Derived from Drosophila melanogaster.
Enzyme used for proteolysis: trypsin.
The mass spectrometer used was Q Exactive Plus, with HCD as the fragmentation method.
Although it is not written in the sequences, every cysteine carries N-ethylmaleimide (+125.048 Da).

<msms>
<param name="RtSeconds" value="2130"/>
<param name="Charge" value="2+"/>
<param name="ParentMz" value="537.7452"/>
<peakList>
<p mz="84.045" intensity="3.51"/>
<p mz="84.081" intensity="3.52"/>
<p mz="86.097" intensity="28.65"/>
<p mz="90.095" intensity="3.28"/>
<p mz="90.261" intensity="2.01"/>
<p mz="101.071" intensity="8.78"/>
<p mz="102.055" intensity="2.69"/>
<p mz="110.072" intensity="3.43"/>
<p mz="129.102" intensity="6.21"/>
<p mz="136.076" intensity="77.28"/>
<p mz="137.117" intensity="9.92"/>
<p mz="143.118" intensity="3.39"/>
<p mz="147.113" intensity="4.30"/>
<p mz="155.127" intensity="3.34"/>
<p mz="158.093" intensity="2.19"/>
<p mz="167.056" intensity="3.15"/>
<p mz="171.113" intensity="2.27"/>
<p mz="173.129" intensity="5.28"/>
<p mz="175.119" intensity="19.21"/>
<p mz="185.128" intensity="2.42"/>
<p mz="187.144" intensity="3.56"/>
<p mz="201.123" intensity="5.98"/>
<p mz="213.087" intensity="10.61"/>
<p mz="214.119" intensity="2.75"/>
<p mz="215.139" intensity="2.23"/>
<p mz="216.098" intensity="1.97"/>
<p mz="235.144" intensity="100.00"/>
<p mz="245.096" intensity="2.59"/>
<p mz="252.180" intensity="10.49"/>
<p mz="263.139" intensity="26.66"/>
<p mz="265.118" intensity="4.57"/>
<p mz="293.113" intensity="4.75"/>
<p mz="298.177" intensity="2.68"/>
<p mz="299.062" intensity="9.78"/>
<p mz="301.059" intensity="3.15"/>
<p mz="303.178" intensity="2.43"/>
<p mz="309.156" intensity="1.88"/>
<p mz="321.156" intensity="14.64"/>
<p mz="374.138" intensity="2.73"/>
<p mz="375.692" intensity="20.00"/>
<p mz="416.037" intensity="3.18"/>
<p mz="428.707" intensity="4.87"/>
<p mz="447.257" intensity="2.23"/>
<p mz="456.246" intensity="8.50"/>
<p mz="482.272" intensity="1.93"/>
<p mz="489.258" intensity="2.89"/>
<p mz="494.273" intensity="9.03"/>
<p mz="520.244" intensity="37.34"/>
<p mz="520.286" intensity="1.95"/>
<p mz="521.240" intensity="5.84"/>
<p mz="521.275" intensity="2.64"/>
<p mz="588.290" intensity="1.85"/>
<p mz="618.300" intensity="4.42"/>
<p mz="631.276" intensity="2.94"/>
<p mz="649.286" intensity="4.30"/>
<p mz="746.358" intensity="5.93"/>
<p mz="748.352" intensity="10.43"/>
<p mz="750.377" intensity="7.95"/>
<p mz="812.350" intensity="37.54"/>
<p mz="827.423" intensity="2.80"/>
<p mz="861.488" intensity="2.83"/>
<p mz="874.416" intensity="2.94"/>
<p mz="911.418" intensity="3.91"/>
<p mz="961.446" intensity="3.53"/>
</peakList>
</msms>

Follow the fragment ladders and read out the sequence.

The 2+ precursor at m/z 537.7452 corresponds to a neutral mass of 1073.476 Da.

Start at 19.018 (water plus a proton) and follow the y series from the C-terminus:
y1 147.113: +128.095 = K
y 520.244: +373.131 = a stretch that the mass alone does not identify
y 649.286: +129.042 = a mass that would fit E
y 812.350: +163.064 = Y
y 911.418: +99.068 = V
Gap between the last y ion and the whole peptide (MH+): 163.07 = Y

That gives YVY(129.042 Da)(373.131 Da)K; these steps do not settle the rest.

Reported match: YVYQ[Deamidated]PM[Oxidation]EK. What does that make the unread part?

129.042 Da is Q[Deamidated], whose residues add up to 129.043.
373.131 Da is PM[Oxidation]E, whose residues add up to 373.131.
Whole peptide: calculated 1073.474 Da, measured 1073.476.

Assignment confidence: near certain
Peak identities: 147.113 (y1) | 520.244 (y4) | 649.286 (y5) | 812.350 (y6) | 911.418 (y7) | 263.139 (b2) | 129.102 (y1-18) | 456.246 (y4-64) | 631.276 (y5-18) | 748.352 (y6-64) | 235.144 (a2) | 245.096 (int. PM[Oxidation]) | 265.118 (int. YQ[Deamidated]-28) | 293.113 (int. YQ[Deamidated]) | 374.138 (int. Q[Deamidated]PM[Oxidation]) | 84.045 (Imm-E-18) | 84.081 (Imm-K-17) | 102.055 (Imm-E) | 136.076 (Imm-Y)